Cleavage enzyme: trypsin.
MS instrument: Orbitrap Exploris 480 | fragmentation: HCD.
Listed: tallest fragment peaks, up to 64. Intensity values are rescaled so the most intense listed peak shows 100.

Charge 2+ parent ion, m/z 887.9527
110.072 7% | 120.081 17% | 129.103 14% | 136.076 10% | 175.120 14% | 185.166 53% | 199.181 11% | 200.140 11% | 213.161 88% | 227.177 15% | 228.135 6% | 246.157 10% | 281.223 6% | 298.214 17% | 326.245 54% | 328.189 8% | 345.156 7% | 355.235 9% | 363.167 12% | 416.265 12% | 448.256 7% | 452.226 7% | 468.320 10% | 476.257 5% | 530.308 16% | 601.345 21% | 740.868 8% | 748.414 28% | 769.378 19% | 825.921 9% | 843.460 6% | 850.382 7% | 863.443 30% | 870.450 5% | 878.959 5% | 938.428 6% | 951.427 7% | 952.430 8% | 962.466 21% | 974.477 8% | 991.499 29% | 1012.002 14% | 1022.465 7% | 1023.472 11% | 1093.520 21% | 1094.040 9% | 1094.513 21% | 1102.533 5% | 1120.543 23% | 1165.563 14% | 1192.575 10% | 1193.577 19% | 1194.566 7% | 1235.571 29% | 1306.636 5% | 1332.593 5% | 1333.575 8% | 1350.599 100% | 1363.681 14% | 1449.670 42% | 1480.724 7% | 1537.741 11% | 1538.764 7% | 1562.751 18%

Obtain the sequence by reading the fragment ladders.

Taking the precursor at m/z 887.9527 with its charge of 2+, we get a neutral mass of 1773.891 Da.

y fragments, read from the C-terminus, starting with one water and one proton (19.018):
y1 175.120: +156.102 = R
y2 246.157: +71.037 = A
y4 416.265: +170.108 = a mass that would fit A + V, or G + L/I
y5 530.308: +114.043 = N
y6 601.345: +71.037 = A
y7 748.414: +147.069 = F
y8 863.443: +115.029 = D
y9 991.499: +128.056 = Q
y10 1120.543: +129.044 = E
y11 1235.571: +115.028 = D
y12 1350.599: +115.028 = D
y13 1449.670: +99.071 = V
y14 1562.751: +113.081 = L/I
Intact peptide (MH+) less the final y ion: 212.15 = a mass that would fit L/I + V

b series | from N-terminus | start H+ (1.007):
b2 213.161: +212.154 = a mass that would fit L/I + V
b3 326.245: +113.084 = L/I

What the steps support is [212.154]LVDDEQDFAN[170.108]AR; they leave the rest open. Read L as L or I.

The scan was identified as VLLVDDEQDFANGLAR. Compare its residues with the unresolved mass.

212.154 Da is VL, whose residues add up to 212.152.
170.108 Da is GL, whose residues add up to 170.106.
Calculated mass 1773.890 Da; observed 1773.891 Da.

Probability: 0.99
Fragment annotation: 120.081 -> immonium F | 175.120 -> y1 | 185.166 -> a2 | 213.161 -> b2 | 246.157 -> y2 | 326.245 -> b3 | 328.189 -> int. LVD | 416.265 -> y4 | 530.308 -> y5 | 601.345 -> y6 | 748.414 -> y7 | 863.443 -> y8 | 974.477 -> y9-NH3 | 991.499 -> y9 | 1102.533 -> y10-H2O | 1120.543 -> y10 | 1235.571 -> y11 | 1332.593 -> y12-H2O | 1333.575 -> y12-NH3 | 1350.599 -> y12 | 1449.670 -> y13 | 1562.751 -> y14
Looks chimeric with: LIAIGIVAATGDETATEK, 2+, precursor 886.99. Ions: 227.177 -> b2 | 298.214 -> b3 | 468.320 -> b5 | 850.382 -> y8 | 951.427 -> y9 | 1022.465 -> y10 | 1192.575 -> y12